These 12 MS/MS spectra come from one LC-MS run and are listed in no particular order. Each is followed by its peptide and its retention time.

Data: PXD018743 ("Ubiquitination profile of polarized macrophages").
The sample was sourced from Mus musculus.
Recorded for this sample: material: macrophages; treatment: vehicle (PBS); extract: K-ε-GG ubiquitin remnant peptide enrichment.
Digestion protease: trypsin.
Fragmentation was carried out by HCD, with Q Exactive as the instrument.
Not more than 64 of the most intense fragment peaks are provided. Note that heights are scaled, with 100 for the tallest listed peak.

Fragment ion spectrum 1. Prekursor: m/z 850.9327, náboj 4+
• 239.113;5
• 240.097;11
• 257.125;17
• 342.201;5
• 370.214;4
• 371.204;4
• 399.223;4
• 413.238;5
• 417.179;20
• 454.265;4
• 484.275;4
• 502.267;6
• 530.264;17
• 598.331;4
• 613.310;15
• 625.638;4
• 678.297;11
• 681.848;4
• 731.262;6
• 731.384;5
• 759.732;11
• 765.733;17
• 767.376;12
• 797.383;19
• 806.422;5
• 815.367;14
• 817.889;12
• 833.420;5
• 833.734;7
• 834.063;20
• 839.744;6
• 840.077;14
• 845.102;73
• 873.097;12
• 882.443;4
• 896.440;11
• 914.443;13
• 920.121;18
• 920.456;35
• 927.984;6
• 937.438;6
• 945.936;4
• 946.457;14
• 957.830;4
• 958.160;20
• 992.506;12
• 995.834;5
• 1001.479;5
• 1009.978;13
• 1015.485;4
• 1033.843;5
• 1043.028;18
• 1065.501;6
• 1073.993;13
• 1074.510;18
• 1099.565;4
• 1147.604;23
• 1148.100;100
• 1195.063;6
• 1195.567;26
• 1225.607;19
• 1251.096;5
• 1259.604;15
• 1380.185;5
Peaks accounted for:
- 678.297: y7
- 815.367: y8
- 914.443: y9
- 1015.485: y10
- 1225.607: y12
- 613.310: y12^2
- 681.848: y13^2
- 767.376: y15^2
- 817.889: y16^2
- 945.936: y18^2
- 1009.978: y19^2
- 1073.993: y20^2
- 1195.063: y21^2
- 839.744: y22^3
- 896.440: y24^3
- 920.121: y25^3
- 957.830: y26^3
- 1033.843: y28^3
- 417.179: b4
- 530.264: b5
- 937.438: y18-NH3^2
- 1001.479: y19-NH3^2
- 1065.501: y20-NH3^2
- 502.267: a5
- 257.125: int(AGAG)
- 342.201: int(IDL)
- 413.238: int(DLIA)
- 598.331: int(VQK(+114.04)Q)
- 840.077: y22^3+i
- 920.456: y25^3+i
Peptide: GMIDLIAAVQK(+114.04)QQQQTGNHPITVHC(+57.02)SAGAGR
Reliability: 99%
Competing matches: none
Retention time: 62.4 min

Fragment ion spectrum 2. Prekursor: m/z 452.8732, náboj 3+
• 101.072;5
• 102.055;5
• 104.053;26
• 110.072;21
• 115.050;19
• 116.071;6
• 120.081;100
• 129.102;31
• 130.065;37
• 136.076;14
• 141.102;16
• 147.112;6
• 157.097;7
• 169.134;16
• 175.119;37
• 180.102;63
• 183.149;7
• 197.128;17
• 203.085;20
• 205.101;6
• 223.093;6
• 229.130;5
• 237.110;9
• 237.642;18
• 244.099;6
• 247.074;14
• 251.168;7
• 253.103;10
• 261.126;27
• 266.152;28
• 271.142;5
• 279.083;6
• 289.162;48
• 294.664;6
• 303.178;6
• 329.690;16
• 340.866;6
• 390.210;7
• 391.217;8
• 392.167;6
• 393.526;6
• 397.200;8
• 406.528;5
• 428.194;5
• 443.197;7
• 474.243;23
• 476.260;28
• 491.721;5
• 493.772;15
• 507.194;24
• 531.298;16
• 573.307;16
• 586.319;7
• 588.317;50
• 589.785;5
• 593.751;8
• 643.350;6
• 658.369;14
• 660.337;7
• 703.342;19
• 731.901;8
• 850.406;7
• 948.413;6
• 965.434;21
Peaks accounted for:
- 175.119: y1
- 289.162: y2
- 531.298: y3
- 266.152: y3^2
- 588.317: y4
- 294.664: y4^2
- 703.342: y5
- 850.406: y6
- 965.434: y7
- 261.126: b2
- 392.167: b3
- 507.194: b4
- 948.413: y7-NH3
- 197.128: b2-CH4SO
- 443.197: b4-CH4SO
- 247.074: int(MD)
- 279.083: int(M(+15.99)M)
- 104.053: Imm-M
- 120.081: Imm-F
Peptide: LM(+15.99)MDFDGK(+114.04)NR
Reliability: 98%
Competing matches: none
Retention time: 40.8 min

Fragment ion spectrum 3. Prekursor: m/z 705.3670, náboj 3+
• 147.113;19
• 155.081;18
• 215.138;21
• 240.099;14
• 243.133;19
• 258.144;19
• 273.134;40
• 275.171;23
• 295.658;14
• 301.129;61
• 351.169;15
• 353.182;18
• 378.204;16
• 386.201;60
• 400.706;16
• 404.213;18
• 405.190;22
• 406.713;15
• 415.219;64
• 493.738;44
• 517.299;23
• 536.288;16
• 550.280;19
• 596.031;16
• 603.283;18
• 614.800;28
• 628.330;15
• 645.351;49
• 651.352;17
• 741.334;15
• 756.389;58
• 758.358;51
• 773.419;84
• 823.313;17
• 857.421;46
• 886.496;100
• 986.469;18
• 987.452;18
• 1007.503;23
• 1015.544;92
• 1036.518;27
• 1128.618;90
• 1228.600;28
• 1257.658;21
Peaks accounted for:
- 147.113: y1
- 275.171: y2
- 404.213: y3
- 517.299: y4
- 645.351: y5
- 773.419: y6
- 886.496: y7
- 1015.544: y8
- 1128.618: y9
- 1257.658: y10
- 301.129: b2
- 758.358: b5
- 857.421: b6
- 986.469: b7
- 493.738: b7^2
- 550.280: b8^2
- 1228.600: b9
- 614.800: b9^2
- 258.144: y2-NH3
- 386.201: y3-H2O
- 628.330: y5-NH3
- 756.389: y6-NH3
- 378.204: y6-H2O^2
- 741.334: b5-NH3
- 273.134: a2
- 215.138: int(EL-CO)
- 243.133: int(EL)
Peptide: HYSK(+114.04)QVELELQQIEQK
Reliability: 99%
Competing matches: none
Retention time: 51.4 min

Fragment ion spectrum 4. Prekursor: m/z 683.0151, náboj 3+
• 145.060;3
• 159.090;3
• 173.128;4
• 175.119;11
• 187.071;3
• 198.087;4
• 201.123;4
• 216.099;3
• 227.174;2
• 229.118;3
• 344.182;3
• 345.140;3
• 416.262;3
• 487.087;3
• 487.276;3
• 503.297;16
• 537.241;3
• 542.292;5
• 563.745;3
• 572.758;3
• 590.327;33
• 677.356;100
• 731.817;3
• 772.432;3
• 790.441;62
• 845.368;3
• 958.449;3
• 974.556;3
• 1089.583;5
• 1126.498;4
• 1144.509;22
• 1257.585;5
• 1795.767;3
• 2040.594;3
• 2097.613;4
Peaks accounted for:
- 175.119: y1
- 416.262: y3
- 503.297: y4
- 590.327: y5
- 677.356: y6
- 790.441: y7
- 974.556: y9
- 1089.583: y10
- 145.060: b2
- 216.099: b3
- 345.140: b4
- 845.368: b7
- 958.449: b8
- 537.241: b9^2
- 1144.509: b10
- 572.758: b10^2
- 1257.585: b11
- 772.432: y7-H2O
- 198.087: b3-H2O
- 1126.498: b10-H2O
- 563.745: b10-H2O^2
- 173.128: int(LS-CO)
- 187.071: int(DA)
- 201.123: int(LS)
- 227.174: int(IL)
- 229.118: int(ID)
- 542.292: int(K(+114.04)IDA)
Peptide: GSAEEEK(+114.04)IDAILSSSQIR
Reliability: 99%
Competing matches: none
Retention time: 67.3 min

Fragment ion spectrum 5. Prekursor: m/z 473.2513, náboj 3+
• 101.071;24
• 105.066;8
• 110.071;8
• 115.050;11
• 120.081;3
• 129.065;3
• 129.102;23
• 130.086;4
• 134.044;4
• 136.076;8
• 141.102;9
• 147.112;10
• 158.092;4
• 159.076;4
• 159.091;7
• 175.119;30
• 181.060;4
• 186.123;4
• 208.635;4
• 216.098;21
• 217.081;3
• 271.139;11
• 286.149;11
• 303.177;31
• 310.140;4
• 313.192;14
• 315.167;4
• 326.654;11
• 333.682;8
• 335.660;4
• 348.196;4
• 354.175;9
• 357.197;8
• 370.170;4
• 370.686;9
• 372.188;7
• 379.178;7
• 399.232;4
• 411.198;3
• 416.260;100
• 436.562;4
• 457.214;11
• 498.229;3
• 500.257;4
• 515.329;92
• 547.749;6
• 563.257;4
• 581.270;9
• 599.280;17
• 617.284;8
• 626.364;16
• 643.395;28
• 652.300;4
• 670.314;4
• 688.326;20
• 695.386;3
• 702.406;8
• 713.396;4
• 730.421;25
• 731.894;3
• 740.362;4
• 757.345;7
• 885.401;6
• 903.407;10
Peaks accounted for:
- 175.119: y1
- 303.177: y2
- 416.260: y3
- 208.635: y3^2
- 515.329: y4
- 643.395: y5
- 730.421: y6
- 372.188: b2
- 617.284: b5
- 688.326: b6
- 903.407: b8
- 158.092: y1-NH3
- 286.149: y2-NH3
- 399.232: y3-NH3
- 626.364: y5-NH3
- 713.396: y6-NH3
- 357.197: y6-NH3^2
- 354.175: b2-H2O
- 411.198: b3-H2O
- 498.229: b4-H2O
- 599.280: b5-H2O
- 670.314: b6-H2O
- 335.660: b6-H2O^2
- 757.345: b7-H2O
- 379.178: b7-H2O^2
- 885.401: b8-H2O
- 159.076: int(AS)
- 216.098: int(SQ)
- 315.167: int(SQV)
- 101.071: Imm-Q
Peptide: EK(+114.04)GSTASQVLQR
Reliability: 99%
Competing matches: none
Retention time: 28.2 min

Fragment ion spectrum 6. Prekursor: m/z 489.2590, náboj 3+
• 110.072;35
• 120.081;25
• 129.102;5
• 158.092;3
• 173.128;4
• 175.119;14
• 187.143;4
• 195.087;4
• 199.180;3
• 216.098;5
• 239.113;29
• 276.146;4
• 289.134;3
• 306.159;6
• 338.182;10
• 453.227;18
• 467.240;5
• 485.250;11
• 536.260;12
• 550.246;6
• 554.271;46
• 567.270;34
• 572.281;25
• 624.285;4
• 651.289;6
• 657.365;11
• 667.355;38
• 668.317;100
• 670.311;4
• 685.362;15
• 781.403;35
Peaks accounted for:
- 175.119: y1
- 306.159: y2
- 453.227: y3
- 567.270: y4
- 668.317: y5
- 781.403: y6
- 239.113: b2
- 338.182: b3
- 485.250: b4
- 572.281: b5
- 685.362: b6
- 158.092: y1-NH3
- 289.134: y2-NH3
- 550.246: y4-NH3
- 651.289: y5-NH3
- 467.240: b4-H2O
- 554.271: b5-H2O
- 667.355: b6-H2O
- 216.098: int(TN)
- 110.072: Imm-H
- 120.081: Imm-F
Peptide: HTVFSIITNFMR
Reliability: 99%
Competing matches: none
Retention time: 81.6 min

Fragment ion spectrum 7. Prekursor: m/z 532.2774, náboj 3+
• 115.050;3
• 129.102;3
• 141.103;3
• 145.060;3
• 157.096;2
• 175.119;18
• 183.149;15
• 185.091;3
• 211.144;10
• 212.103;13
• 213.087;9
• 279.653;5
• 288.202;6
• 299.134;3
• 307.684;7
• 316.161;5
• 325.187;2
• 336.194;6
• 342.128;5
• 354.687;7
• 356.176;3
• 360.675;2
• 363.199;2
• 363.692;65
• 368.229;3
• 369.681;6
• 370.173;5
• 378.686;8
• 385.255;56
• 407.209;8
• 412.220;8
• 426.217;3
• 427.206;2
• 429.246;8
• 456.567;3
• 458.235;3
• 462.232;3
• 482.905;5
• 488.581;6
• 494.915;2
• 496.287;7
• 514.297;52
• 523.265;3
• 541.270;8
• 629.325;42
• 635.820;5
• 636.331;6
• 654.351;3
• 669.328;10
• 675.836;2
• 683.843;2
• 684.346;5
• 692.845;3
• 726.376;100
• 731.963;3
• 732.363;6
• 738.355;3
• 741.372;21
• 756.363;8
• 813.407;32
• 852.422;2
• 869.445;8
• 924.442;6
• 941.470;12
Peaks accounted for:
- 175.119: y1
- 288.202: y2
- 385.255: y3
- 514.297: y4
- 629.325: y5
- 726.376: y6
- 363.692: y6^2
- 813.407: y7
- 407.209: y7^2
- 941.470: y8
- 635.820: y10^2
- 692.845: y11^2
- 741.372: y12^2
- 211.144: b2
- 325.187: b3
- 412.220: b4
- 654.351: b5
- 869.445: b7
- 541.270: b9^2
- 368.229: y3-NH3
- 496.287: y4-H2O
- 354.687: y6-H2O^2
- 924.442: y8-NH3
- 462.232: y8-H2O^2
- 683.843: y11-H2O^2
- 732.363: y12-H2O^2
- 852.422: b7-NH3
- 426.217: b7-H2O^2
- 183.149: a2
- 157.096: int(SP-CO)
- 185.091: int(SP)
- 212.103: int(PN)
- 213.087: int(PD)
- 299.134: int(PNS)
- 342.128: int(PDE)
- 458.235: int(SK(+114.04)Q)
- 669.328: int(PNSK(+114.04)Q)
- 756.363: int(PNSK(+114.04)QS)
Peptide: LPNSK(+114.04)QSPDEPLR
Reliability: 99%
Competing matches: none
Retention time: 31.1 min

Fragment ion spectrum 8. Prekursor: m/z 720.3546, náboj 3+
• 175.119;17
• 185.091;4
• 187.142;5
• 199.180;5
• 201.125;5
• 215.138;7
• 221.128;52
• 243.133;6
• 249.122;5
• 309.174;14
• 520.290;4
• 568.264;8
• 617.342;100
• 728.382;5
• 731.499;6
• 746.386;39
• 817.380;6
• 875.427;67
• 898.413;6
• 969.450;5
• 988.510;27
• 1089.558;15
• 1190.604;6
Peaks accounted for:
- 175.119: y1
- 520.290: y4
- 617.342: y5
- 309.174: y5^2
- 746.386: y6
- 875.427: y7
- 988.510: y8
- 1089.558: y9
- 1190.604: y10
- 249.122: b2
- 898.413: b6
- 969.450: b7
- 728.382: y6-H2O
- 221.128: a2
- 187.142: int(TL-CO)
- 215.138: int(TL)
- 243.133: int(LE)
Peptide: TFEK(+114.04)MFATTLEEPTMLR
Reliability: 99%
Competing matches: none
Retention time: 73.6 min

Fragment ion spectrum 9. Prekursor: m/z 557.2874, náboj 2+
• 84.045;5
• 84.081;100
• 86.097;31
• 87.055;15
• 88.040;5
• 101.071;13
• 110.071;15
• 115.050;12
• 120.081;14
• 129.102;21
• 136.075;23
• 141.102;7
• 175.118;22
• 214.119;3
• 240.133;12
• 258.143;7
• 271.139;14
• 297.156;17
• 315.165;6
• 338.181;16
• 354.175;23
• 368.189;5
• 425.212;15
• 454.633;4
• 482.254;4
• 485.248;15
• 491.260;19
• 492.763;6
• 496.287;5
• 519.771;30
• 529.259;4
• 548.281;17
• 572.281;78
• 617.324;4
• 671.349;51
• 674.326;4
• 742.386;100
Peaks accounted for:
- 175.118: y1
- 338.181: y2
- 485.248: y3
- 572.281: y4
- 671.349: y5
- 742.386: y6
- 492.763: y7^2
- 315.165: b5^2
- 354.175: b2-H2O
- 425.212: b3-H2O
- 548.281: precursor-H2O^2
- 240.133: int(AVS-H2O)
- 258.143: int(AVS)
- 84.045: Imm-E-H2O
- 120.081: Imm-F
- 136.075: Imm-Y
Peptide: EK(+114.04)AVSFYR
Reliability: 99%
Competing matches: none
Retention time: 35.2 min

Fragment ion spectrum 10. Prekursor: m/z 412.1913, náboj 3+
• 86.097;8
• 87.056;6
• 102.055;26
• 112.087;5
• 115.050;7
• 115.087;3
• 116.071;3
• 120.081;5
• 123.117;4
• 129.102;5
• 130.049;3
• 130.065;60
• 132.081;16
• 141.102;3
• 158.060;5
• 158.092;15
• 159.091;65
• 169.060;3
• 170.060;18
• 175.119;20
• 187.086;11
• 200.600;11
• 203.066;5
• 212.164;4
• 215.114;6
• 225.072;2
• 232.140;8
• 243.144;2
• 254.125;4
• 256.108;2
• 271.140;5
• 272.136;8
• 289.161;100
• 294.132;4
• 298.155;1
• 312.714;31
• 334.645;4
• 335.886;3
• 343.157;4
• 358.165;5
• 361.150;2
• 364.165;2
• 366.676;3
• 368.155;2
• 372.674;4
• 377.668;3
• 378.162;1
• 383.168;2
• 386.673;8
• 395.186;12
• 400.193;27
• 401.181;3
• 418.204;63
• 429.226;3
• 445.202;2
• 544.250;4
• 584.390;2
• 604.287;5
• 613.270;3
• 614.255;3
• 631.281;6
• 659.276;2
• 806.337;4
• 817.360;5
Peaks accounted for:
- 175.119: y1
- 232.140: y2
- 289.161: y3
- 418.204: y4
- 604.287: y5
- 806.337: y7
- 429.226: b2
- 215.114: b2^2
- 544.250: b3
- 631.281: b4
- 817.360: b5
- 158.092: y1-NH3
- 272.136: y3-NH3
- 400.193: y4-H2O
- 401.181: y4-NH3
- 200.600: y4-H2O^2
- 294.132: y5-NH3^2
- 613.270: b4-H2O
- 614.255: b4-NH3
- 87.056: int(GG-CO)
- 115.050: int(GG)
- 203.066: int(DS)
- 445.202: int(K(+114.04)DS)
- 102.055: Imm-E
- 112.087: Imm-R-NH3
- 159.091: Imm-W
Peptide: WK(+114.04)DSWEGGR
Reliability: 99%
Competing matches: none
Retention time: 38.8 min

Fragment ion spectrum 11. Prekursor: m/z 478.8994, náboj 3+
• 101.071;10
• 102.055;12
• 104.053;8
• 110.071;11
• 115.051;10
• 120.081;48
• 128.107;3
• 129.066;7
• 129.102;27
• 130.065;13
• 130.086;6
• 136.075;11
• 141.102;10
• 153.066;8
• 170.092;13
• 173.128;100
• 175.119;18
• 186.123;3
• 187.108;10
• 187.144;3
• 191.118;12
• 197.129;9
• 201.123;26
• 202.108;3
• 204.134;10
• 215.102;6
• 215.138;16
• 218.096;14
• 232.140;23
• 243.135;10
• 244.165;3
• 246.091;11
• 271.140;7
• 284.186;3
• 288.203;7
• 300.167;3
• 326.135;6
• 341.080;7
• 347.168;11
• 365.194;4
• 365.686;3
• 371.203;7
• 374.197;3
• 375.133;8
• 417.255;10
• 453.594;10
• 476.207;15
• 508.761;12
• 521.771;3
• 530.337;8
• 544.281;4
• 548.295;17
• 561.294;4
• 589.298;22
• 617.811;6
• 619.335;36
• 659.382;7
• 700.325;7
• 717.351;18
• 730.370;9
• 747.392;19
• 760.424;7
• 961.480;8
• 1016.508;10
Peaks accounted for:
- 175.119: y1
- 417.255: y2
- 548.295: y3
- 619.335: y4
- 747.392: y5
- 374.197: y5^2
- 961.480: y7
- 246.091: b2
- 375.133: b3
- 730.370: y5-NH3
- 365.686: y5-NH3^2
- 521.771: y8-H2O^2
- 218.096: a2
- 101.071: Imm-Q
- 102.055: Imm-E
- 104.053: Imm-M
Peptide: NMEVDVQAMK(+114.04)R
Reliability: 99%
Competing matches: none
Retention time: 42.7 min

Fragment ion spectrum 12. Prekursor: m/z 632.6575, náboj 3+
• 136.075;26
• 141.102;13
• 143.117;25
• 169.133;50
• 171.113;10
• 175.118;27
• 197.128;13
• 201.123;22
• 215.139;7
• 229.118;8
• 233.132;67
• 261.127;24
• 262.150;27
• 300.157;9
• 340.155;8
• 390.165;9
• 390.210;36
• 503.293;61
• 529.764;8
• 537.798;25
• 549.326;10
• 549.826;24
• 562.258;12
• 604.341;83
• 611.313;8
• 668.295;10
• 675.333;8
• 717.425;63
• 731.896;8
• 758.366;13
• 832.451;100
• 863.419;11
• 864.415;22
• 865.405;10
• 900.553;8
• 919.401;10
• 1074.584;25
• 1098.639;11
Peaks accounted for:
- 175.118: y1
- 262.150: y2
- 390.210: y3
- 503.293: y4
- 604.341: y5
- 717.425: y6
- 832.451: y7
- 1074.584: y8
- 537.798: y8^2
- 261.127: b2
- 390.165: b3
- 197.128: b2-CH4SO
- 758.366: b7-CH4SO
- 233.132: a2
- 143.117: int(LG-CO)
- 171.113: int(LG)
- 201.123: int(DL-CO)
- 215.139: int(LT)
- 229.118: int(DL)
- 562.258: int(GFK(+114.04)D)
Peptide: M(+15.99)LEDLGFK(+114.04)DLTLQSR
Reliability: 99%
Competing matches: none
Retention time: 64.0 min